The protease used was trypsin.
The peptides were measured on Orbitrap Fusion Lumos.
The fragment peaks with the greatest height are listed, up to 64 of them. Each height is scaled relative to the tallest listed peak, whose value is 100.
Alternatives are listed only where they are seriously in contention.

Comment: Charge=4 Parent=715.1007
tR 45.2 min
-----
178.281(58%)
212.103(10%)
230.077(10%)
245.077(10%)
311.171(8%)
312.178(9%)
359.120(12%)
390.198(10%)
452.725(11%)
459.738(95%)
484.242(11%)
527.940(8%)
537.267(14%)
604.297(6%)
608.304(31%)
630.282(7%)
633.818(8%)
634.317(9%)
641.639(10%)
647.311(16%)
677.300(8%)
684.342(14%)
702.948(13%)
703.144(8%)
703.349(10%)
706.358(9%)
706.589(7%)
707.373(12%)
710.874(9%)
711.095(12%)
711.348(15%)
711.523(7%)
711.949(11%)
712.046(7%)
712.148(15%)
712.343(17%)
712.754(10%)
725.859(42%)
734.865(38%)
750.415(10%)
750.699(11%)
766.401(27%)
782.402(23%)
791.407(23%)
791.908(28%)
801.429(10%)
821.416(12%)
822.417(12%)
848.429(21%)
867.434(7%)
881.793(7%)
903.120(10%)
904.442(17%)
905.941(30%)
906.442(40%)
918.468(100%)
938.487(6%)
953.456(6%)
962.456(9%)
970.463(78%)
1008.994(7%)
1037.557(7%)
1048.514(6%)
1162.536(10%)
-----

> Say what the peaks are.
{"y9": 918.47, "y9^2+": 459.74, "b17^2+": 970.46, "b13-H2O^2+": 725.86, "b16^2+ isotope": 906.44, "b13^2+": 734.87, "y6": 608.30, "b16^2+": 905.94, "b14^2+ isotope": 791.91, "b14^2+": 791.41, "b14-H2O^2+": 782.40, "b15^2+": 848.43, "b17^3+": 647.31, "y5": 537.27, "b12^2+": 684.34, "y8 isotope": 822.42, "NDE internal": 359.12, "y7": 707.37, "y8": 821.42, "b20^3+": 750.70, "b7": 801.43, "y11": 1162.54, "ND internal": 230.08, "DE internal": 245.08, "PN internal": 212.10, "y4": 390.20, "b11^2+ isotope": 634.32, "b11^2+": 633.82, "b14^3+": 527.94, "PNV internal": 311.17, "b9": 1037.56, "y12-NH3^2+": 630.28, "b8": 938.49, "b16^3+": 604.30}

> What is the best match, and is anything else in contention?
#1 RIETGMIHVNDTTINDEPNVAFGGEK | very strong, 99%

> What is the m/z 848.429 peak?
m/z: 848.429 | Ion: b15^2+ | Description: the first 15 residues (RIETGMIHVNDTTIN), charge 2+

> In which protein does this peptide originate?
Benzaldehyde dehydrogenase YfmT (yfmT, O06478), residues 427 to 452.

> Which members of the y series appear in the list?
y4, y5, y6, y7, y8, y9 and y11.